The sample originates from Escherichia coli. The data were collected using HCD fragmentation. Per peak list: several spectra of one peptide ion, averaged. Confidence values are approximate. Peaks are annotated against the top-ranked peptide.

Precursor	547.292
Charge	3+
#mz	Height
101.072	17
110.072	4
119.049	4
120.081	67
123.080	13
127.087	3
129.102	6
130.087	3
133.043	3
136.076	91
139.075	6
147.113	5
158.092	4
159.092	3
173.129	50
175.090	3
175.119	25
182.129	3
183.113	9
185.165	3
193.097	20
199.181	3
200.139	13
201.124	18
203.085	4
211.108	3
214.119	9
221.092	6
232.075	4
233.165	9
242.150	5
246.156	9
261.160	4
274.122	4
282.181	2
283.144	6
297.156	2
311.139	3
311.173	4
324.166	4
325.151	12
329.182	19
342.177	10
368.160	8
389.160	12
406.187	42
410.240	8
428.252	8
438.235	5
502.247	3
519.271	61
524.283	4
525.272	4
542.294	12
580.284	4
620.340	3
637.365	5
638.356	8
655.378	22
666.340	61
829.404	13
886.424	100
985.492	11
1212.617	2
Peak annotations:
175.119	y1+ +R
246.156	y2+ +A
406.187	y3+ +C[+57.0215]
519.271	y4+ +L
666.340	y5+ +F
829.404	y6+ +Y
886.424	y7+ +G
985.492	y8+ +V
1212.617	y10+ +NL
201.124	b2+ +SL
329.182	b3+ +Q
428.252	b4+ +V
542.294	b5+ +N
655.378	b6+ +L
158.092	y1-NH3+
389.160	y3-NH3+
502.247	y4-NH3+
183.113	b2-H2O+
311.173	b3-H2O+
410.240	b4-H2O+
524.283	b5-H2O+
525.272	b5-NH3+
637.365	b6-H2O+
638.356	b6-NH3+
173.129	a2+
193.097	internal GY-CO
214.119	internal VN
221.092	internal GY
232.075	internal C[+57.0215]A
233.165	internal FL-CO
242.150	internal LQ
261.160	internal FL
274.122	internal LC[+57.0215]
283.144	internal YF-CO
311.139	internal YF
342.177	internal QVN
368.160	internal GYF
101.072	imm Q
120.081	imm F
133.043	imm C(cam)
136.076	imm Y
Likeliest peptide: SLQVNLVGYFLC[+57.0215]AR
Probability correct: 99%
Formula: C74H118N20O20S
Calculated monoisotopic mass: 1638.8552 Da
Cleavages seen: 12 of 13
Protein match: Sorbitol-6-phosphate 2-dehydrogenase (srlD, P05707)
Residues: 108-121
Species: Escherichia coli
Order not fixed by the main ion series: S1-L2